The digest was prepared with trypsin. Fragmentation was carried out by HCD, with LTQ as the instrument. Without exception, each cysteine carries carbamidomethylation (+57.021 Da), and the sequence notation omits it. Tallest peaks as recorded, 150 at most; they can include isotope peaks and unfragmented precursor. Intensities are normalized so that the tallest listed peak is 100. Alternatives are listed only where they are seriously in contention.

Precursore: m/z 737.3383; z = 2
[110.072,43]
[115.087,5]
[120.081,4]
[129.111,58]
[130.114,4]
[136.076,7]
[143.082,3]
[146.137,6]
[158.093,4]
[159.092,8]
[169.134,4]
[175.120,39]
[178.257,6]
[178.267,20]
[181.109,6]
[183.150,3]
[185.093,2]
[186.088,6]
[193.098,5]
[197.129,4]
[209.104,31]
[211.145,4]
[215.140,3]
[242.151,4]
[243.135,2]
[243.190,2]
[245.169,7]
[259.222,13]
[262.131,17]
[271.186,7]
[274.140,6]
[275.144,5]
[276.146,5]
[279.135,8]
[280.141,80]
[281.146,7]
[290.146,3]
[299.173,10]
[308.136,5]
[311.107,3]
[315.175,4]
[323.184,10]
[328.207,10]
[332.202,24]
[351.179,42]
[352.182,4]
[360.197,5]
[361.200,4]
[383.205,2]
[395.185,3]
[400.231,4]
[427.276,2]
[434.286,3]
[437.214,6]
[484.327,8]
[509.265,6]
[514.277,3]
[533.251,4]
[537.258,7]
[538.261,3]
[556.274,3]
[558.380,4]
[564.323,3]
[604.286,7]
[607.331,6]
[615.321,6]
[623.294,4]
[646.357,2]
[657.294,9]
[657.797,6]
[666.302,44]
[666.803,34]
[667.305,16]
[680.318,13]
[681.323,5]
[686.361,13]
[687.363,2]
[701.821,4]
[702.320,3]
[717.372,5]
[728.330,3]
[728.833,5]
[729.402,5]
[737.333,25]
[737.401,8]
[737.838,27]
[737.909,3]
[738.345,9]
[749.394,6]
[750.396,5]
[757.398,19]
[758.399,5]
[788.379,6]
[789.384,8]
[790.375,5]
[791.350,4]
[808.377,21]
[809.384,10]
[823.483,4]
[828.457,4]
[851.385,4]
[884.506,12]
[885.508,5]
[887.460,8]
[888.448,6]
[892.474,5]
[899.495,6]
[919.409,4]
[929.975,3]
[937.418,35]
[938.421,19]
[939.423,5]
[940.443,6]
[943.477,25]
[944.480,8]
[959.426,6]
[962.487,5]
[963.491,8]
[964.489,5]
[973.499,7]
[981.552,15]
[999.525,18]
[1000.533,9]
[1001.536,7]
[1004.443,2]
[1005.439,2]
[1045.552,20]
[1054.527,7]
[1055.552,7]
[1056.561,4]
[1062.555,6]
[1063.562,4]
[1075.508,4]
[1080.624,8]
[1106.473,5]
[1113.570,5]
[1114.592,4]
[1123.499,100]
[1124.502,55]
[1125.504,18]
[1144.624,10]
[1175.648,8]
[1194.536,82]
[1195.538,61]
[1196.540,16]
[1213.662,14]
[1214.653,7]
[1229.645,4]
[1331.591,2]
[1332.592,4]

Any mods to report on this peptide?
No, none to report.

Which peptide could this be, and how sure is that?
1. AAHAWEQGWFDR [secure]

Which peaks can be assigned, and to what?
175.120 y1
290.146 y2
437.214 y3
623.294 y4
680.318 y5
808.377 y6
937.418 y7
1123.499 y8
1194.536 y9
1331.591 y10
701.821 y11^2+
143.082 b2
280.141 b3
351.179 b4
537.258 b5
666.302 b6
851.385 b8
158.093 y1-NH3
791.350 y6-NH3
919.409 y7-H2O
1106.473 y8-NH3
657.294 y10-H2O^2+
262.131 b3-H2O
115.087 a2
323.184 a4
509.265 a5
728.330 p-H2O^2+
728.833 p-NH3^2+
181.109 int AH-CO
186.088 int QG
209.104 int AH
395.185 int HAW
110.072 imm H
120.081 imm F
159.092 imm W
281.146 b3 isotope
352.182 b4 isotope
538.261 b5 isotope
657.797 y10-H2O^2+ isotope
667.305 b6 isotope
681.323 y5 isotope
702.320 y11^2+ isotope
809.384 y6 isotope
938.421 y7 isotope
939.423 y7 2nd isotope
1124.502 y8 isotope
1125.504 y8 2nd isotope
1195.538 y9 isotope
1196.540 y9 2nd isotope

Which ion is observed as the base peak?
The m/z 1123.499 peak is y8, meaning the last 8 residues (WEQGWFDR), charge 1+.

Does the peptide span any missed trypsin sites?
None were missed.